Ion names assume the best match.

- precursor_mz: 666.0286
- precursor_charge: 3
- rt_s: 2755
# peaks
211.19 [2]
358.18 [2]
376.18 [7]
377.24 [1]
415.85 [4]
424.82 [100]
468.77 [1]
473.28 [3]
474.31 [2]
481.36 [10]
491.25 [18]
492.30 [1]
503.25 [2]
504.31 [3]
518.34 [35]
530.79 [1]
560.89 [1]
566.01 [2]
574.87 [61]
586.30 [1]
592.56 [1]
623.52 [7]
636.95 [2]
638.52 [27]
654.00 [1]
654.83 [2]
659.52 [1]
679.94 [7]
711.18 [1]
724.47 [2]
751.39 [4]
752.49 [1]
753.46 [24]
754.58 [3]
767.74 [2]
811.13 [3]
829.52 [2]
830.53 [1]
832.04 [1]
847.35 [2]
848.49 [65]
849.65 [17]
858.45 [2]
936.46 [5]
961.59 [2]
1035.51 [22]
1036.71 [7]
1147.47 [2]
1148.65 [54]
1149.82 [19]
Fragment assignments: 358.18: y1-H2O, 424.82: y5²⁺, 473.28: y2-H2O, 481.36: y6²⁺, 491.25: y2, 492.30: y2 isotope, 518.34: b7²⁺, 574.87: b8²⁺, 623.52: b9²⁺, 636.95: y9²⁺, 638.52: y3, 679.94: b10²⁺, 724.47: b4, 751.39: y4, 752.49: y4 isotope, 753.46: b11²⁺, 848.49: y5, 849.65: y5 isotope, 936.46: b6, 1035.51: b7, 1036.71: b7 isotope, 1148.65: b8, 1149.82: b8 isotope
Proposed sequence: [+229.1629]-ESYDPDVIPLFDK[+229.1629]
Confidence: 99%
Molecular formula: C87[13C]8H144N16[15N]2O28 | Mass error: +1.7 ppm | Explained intensity: 90% | Cleavages seen: 7 of 12 | Protein's organism: Homo sapiens | Precursor neutral mass: 1995.064 Da

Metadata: The specimen is from Homo sapiens. The peptides result from digestion with trypsin. Instrument: Orbitrap Fusion, CID. Fragment tolerance: 0.5 m/z.